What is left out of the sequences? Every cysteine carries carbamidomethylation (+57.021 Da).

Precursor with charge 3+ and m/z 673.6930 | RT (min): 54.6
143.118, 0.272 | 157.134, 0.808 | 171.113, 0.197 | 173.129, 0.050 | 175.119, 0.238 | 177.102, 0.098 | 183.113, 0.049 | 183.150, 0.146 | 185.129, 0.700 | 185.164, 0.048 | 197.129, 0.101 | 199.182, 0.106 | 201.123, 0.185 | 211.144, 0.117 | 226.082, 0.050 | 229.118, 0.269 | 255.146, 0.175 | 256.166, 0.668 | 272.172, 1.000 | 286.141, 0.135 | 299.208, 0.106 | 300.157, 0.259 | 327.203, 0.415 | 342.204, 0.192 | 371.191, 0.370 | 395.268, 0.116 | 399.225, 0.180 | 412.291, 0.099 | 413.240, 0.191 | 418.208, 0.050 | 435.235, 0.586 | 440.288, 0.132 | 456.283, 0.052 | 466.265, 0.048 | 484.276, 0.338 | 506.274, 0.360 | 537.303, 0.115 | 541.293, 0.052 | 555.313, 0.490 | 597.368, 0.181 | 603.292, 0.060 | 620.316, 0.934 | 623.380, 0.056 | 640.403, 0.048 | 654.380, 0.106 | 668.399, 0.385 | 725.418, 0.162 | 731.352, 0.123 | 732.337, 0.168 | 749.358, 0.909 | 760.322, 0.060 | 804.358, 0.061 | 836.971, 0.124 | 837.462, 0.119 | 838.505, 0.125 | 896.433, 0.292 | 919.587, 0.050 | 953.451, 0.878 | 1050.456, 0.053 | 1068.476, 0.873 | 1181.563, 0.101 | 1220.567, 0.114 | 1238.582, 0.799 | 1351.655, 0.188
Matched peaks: 175.119 y1 +R | 272.172 y2 +P | 435.235 y3 +Y | 506.274 y4 +A | 620.316 y5 +N | 749.358 y6 +E | 896.433 y7 +F | 953.451 y8 +G | 1068.476 y9 +D | 1181.563 y10 +L | 1238.582 y11 +G | 1351.655 y12 +I | 185.129 b2 +AL | 256.166 b3 +A | 327.203 b4 +A | 440.288 b5 +I | 555.313 b6 +D | 668.399 b7 +L | 838.505 b9 +IG | 255.146 y2-17 | 418.208 y3-17 | 603.292 y5-17 | 731.352 y6-18 | 732.337 y6-17 | 1050.456 y9-18 | 1220.567 y11-18 | 537.303 b6-18 | 157.134 a2 | 299.208 a4 | 412.291 a5 | 640.403 a7 | 143.118 IG-28 internal | 171.113 IG internal | 201.123 ID-28 internal | 229.118 ID internal | 286.141 GLD internal | 300.157 AID internal | 342.204 IDL internal | 371.191 AAID internal | 399.225 DLIG internal | 413.240 AIDL internal
Peptide: ALAAIDLIGLDGFENAYPR
Confidence: 99%
Not ruled out: nothing close
Modified residues: none; Monoisotopic mass: 2018.0473 Da; Precursor mass error: +4.9 ppm; Explained intensity: 86%

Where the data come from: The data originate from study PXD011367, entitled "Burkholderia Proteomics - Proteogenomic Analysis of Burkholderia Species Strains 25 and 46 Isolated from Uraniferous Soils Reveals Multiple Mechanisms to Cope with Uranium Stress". Sample: Burkholderia sp. H5.7(2011). Recorded for this sample: strain: SRS-46; genome: SAMN08567954; material: cells; treatment: untreated (no uranium); dose: 0 µM uranium; time: 1 day; medium: 4 M medium with 0.04% yeast extract. Proteolysis was carried out with trypsin. The instrument in this experiment was Q Exactive.